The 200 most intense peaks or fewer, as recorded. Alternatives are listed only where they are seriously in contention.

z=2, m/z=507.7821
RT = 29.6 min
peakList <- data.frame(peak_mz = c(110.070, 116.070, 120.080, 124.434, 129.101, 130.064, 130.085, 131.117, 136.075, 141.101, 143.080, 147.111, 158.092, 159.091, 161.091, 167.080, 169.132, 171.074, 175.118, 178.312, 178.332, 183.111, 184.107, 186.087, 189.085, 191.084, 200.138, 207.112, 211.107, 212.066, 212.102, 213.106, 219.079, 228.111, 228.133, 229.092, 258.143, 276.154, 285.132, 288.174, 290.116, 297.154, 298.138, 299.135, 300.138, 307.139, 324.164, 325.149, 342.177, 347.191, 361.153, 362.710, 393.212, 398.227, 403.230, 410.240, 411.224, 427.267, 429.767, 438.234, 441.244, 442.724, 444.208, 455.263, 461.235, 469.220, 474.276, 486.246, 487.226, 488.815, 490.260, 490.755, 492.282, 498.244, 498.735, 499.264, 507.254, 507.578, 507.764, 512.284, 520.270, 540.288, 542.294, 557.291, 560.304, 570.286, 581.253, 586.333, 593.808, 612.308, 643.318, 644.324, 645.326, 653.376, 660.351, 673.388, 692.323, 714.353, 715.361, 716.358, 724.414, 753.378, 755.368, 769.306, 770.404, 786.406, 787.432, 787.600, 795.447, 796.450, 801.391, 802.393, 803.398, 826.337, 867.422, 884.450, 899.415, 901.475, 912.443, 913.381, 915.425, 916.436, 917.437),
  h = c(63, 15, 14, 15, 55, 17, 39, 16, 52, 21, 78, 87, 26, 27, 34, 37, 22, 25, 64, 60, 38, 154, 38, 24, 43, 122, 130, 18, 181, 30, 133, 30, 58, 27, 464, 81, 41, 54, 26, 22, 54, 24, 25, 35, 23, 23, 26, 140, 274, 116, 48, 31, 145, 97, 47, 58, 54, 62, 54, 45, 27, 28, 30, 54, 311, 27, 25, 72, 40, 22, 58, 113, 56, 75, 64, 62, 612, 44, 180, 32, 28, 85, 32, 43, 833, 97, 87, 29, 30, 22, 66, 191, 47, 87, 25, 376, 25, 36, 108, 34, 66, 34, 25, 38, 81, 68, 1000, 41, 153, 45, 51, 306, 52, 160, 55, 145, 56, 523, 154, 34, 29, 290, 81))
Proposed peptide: LNNIVNAEK (0.99)
Mods: none | Molecular formula: C43H75N13O15 | Calculated mass: 1013.5506 Da | Intensity explained: 46% | Cleavages seen: 8 of 8 | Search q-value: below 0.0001 | Measured neutral mass: 1013.550 Da | Specificity: one end was not made by the enzyme | Stretches of unproven order: none
Ion assignments: y1-H2O 129.101, y1-NH3 130.085, y1 147.111, NA-CO internal 158.092, NA internal 186.087, a2 200.138, b2-NH3 211.107, b2 228.133, NN internal 229.092, y2-H2O 258.143, y2 276.154, b3-H2O 324.164, b3-NH3 325.149, b3 342.177, y3 347.191, a4 427.267, b4-NH3 438.234, NNIV internal 441.244, y8-NH3++ 442.724, y4-NH3 444.208, b4 455.263, y4 461.235, precursor-NH3++ 499.264, y5-H2O 542.294, y5 560.304, y6 673.388, y7-NH3 770.404, y7 787.432, y8-NH3 884.450, y8 901.475

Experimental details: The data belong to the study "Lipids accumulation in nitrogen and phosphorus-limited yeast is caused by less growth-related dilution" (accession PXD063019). Organisms in this study: Yarrowia lipolytica and Rhodotorula toruloides. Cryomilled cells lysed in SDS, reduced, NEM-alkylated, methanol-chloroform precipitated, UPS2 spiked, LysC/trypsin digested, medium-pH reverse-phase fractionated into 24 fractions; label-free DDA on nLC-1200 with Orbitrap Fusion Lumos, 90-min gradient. The sample: strain: IFO0880; material: cells; method: label-free data-dependent acquisition, Orbitrap Fusion Lumos. Digested with trypsin. Acquired with HCD fragmentation.